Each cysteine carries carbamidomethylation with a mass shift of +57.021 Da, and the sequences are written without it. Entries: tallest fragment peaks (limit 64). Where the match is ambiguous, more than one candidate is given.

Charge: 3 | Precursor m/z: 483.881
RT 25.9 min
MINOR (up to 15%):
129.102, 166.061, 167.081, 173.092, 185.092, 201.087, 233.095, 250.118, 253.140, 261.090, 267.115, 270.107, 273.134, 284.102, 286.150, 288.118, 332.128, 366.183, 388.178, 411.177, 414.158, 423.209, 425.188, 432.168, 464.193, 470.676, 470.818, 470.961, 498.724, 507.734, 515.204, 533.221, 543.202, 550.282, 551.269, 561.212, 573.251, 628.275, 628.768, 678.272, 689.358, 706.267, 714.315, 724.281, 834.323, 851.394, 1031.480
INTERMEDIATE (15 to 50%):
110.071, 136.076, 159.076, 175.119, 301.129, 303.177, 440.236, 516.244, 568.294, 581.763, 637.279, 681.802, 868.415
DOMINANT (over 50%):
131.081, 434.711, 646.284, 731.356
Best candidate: SAEMYHYQHQR (prob. 99%)
Chemical formula: C62H88N20O19S
Theoretical neutral mass: 1448.6255 Da
Taxon: Homo sapiens
Precursor neutral mass: 1448.621 Da
Order not shown by the fragments: none
Explained peaks:
imm. H	110.071
a2	131.081
imm. Y	136.076
b2	159.076
internal-AE-CO	173.092
y1	175.119
internal-AE	201.087
internal-EM-CO	233.095
internal-EM	261.090
b3-H2O	270.107
internal-YH-CO	273.134
y2-NH3	286.150
b3	288.118
internal-YH	301.129
y2	303.177
internal-AEM	332.128
y5++	366.183
y8+++	388.178
y3-NH3	423.209
internal-MYH	432.168
y6++	434.711
y3	440.236
internal-YHY	464.193
y7-NH3++	507.734
y7++	516.244
y4-H2O	550.282
y4-NH3	551.269
internal-EMYH	561.212
y4	568.294
y8-NH3++	573.251
y8++	581.763
y9-H2O++	637.279
y9++	646.284
y10++	681.802
y5	731.356
y6-NH3	851.394
y6	868.415
y7	1031.480

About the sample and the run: Organism: Homo sapiens. Precursors were fragmented using HCD.